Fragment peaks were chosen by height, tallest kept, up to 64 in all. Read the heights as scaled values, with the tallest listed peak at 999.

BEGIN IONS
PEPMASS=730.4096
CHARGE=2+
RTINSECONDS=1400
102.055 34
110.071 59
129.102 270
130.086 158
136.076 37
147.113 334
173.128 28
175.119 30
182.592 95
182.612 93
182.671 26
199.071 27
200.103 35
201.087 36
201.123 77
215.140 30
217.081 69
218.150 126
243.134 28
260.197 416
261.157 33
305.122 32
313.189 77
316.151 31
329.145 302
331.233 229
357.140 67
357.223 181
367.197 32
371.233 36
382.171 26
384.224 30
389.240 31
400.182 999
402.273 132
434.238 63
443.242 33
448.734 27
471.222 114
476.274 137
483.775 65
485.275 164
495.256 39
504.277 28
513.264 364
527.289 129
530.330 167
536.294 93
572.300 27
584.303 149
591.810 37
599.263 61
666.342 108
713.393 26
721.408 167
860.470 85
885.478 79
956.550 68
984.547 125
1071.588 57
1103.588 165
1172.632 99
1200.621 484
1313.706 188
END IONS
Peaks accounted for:
* 147.113 = y1
* 260.197 = y2
* 389.240 = y3
* 476.274 = y4
* 1103.588 = y11
* 201.123 = b2
* 357.223 = b3
* 885.478 = b9
* 443.242 = b9²⁺
* 984.547 = b10
* 1071.588 = b11
* 536.294 = b11²⁺
* 1200.621 = b12
* 1313.706 = b13
* 129.102 = y1-H2O
* 130.086 = y1-NH3
* 371.233 = y3-H2O
* 495.256 = y10-NH3²⁺
* 434.238 = b9-H2O²⁺
* 483.775 = b10-H2O²⁺
* 527.289 = b11-H2O²⁺
* 591.810 = b12-H2O²⁺
* 173.128 = a2
* 956.550 = a10
* 1172.632 = a12
* 721.408 = p-H2O²⁺
* 199.071 = SE-H2O internal
* 215.140 = EL-CO internal
* 217.081 = SE internal
* 243.134 = EL internal
* 316.151 = VSE internal
* 102.055 = immonium E
Candidate: SLRPVTSGSVSELK (99%)
PTMs: none
Theoretical neutral mass: 1458.8042 Da
Intensity explained: 50%
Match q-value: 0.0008
Protein match: Phosphoribosylformylglycinamidine synthase (PSYICH_LOCUS4758, A0A9P0CKA6)
Organism: Psylliodes chrysocephalus
Precursor neutral mass: 1458.805 Da
Order not shown by the fragments: S1-L2, P4-S9

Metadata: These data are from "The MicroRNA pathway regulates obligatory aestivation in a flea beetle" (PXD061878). The sample was prepared from Psylliodes chrysocephalus. Recorded for this sample: material: whole body, adult females (pool of 4). The proteins were cleaved with trypsin. MS/MS on Q Exactive, fragmentation by HCD.